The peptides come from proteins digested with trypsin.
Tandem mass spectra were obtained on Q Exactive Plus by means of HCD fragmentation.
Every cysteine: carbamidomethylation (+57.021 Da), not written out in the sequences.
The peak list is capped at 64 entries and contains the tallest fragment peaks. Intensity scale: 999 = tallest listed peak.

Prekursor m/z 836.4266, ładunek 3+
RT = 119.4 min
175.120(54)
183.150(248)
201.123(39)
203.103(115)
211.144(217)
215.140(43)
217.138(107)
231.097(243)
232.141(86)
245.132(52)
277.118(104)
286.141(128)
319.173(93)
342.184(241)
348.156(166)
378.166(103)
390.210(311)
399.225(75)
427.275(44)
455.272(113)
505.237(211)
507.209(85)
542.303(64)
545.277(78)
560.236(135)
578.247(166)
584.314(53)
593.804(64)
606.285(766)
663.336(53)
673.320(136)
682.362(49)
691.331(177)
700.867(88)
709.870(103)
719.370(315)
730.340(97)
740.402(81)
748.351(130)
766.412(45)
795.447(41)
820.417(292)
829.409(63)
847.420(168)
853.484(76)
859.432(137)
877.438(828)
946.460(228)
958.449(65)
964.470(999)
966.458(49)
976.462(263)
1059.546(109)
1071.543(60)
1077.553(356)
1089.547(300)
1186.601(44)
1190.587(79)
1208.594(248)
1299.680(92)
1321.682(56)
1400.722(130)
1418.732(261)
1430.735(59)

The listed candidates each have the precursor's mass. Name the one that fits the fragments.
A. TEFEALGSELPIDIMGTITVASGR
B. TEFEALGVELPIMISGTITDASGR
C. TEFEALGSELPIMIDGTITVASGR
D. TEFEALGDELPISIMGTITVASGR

Option B: TEFEALGVELPIMISGTITDASGR.

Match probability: 0.99
Annotated peaks: {"y1": 175.120, "LP-CO internal": 183.150, "IS internal": 201.123, "a2": 203.103, "LP internal": 211.144, "TI internal": 215.140, "IM-CO internal": 217.138, "b2": 231.097, "y2": 232.141, "IM internal": 245.132, "EF internal": 277.118, "GVE internal": 286.141, "y3": 319.173, "PIM internal": 342.184, "FEA internal": 348.156, "b3": 378.166, "y4": 390.210, "LGVE internal": 399.225, "LPIM internal": 455.272, "y5": 505.237, "b4": 507.209, "PIMIS internal": 542.303, "b5-H2O": 560.236, "b5": 578.247, "y6": 606.285, "a6": 663.336, "b6-H2O": 673.320, "b6": 691.331, "y14-H2O++": 700.867, "y14++": 709.870, "y7": 719.370, "b7-H2O": 730.340, "b7": 748.351, "y15++": 766.412, "y8": 820.417, "b8-H2O": 829.409, "b8": 847.420, "y9-H2O": 859.432, "y9": 877.438, "y10-H2O": 946.460, "b9-H2O": 958.449, "y10": 964.470, "b9": 976.462, "y11-H2O": 1059.546, "b10-H2O": 1071.543, "y11": 1077.553, "b10": 1089.547, "b11": 1186.601, "y12-H2O": 1190.587, "y12": 1208.594, "b12": 1299.680, "y13": 1321.682, "y14-H2O": 1400.722, "y14": 1418.732, "b13": 1430.735}